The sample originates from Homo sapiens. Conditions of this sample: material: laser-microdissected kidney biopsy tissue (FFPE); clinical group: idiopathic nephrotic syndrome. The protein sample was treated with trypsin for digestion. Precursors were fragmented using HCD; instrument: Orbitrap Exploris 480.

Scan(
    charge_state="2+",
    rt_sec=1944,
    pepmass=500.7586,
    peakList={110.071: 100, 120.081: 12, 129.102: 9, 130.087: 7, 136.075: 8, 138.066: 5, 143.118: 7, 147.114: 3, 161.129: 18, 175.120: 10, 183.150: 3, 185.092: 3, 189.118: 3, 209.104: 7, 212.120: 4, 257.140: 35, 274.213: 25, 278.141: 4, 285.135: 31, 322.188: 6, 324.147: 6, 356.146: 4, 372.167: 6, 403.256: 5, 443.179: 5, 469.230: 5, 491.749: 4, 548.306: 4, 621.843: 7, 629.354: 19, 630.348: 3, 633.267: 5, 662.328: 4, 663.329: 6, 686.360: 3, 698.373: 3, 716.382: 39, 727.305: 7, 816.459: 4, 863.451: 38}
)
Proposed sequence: no reliable match
Measured neutral mass: 999.503 Da